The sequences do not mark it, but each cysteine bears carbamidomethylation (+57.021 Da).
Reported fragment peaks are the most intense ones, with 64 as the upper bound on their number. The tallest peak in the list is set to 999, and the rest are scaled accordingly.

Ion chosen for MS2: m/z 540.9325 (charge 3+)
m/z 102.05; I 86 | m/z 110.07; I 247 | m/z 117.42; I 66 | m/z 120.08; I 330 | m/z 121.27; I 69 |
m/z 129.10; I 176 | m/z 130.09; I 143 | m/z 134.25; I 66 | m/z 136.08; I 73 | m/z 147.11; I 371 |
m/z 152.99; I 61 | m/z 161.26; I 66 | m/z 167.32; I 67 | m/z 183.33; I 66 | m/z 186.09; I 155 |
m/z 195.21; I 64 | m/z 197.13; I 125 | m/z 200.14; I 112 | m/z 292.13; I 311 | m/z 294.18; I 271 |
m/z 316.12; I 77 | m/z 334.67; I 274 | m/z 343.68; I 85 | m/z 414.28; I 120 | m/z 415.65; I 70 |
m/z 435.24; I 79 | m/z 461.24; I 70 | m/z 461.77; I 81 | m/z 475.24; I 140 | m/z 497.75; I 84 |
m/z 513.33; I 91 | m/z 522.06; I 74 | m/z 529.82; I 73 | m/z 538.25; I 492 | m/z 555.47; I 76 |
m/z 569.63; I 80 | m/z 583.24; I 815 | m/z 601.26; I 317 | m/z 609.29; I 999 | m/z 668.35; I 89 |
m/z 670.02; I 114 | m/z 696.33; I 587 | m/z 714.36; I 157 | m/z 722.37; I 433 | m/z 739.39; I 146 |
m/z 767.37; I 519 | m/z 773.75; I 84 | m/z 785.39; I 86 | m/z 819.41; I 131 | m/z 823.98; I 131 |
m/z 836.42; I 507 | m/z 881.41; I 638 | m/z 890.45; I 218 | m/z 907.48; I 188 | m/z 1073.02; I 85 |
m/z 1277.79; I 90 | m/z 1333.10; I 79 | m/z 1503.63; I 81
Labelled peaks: 147.11 is y1; 294.18 is y2; 538.25 is y4; 609.29 is y5; 722.37 is y6; 836.42 is y7; 601.26 is b5; 785.39 is b7; 129.10 is y1-H2O; 130.09 is y1-NH3; 583.24 is b5-H2O; 292.13 is b5-H2O++; 696.33 is b6-H2O; 767.37 is b7-H2O; 881.41 is b8-H2O; 497.75 is b9-H2O++; 186.09 is AN internal; 102.05 is immonium E; 120.08 is immonium F
Candidate peptides:
1. (+42.01)-TGREDIANLADEFK (prob. 0.99)
Modified residues: acetylation on the N-terminus
Chemical formula: C69H109N19O26
Calculated monoisotopic mass: 1619.7791 Da
Mass error: -2.1 ppm
Matched intensity: 64%
Backbone bonds with an ion: 7 of 13
Source protein: Aconitate hydratase, mitochondrial (ACO2, Q99798)
Protein's organism: Homo sapiens
Observed mass: 1619.776 Da

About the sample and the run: Species of origin: Homo sapiens. The proteins were cleaved with trypsin. MS/MS fragmentation: HCD.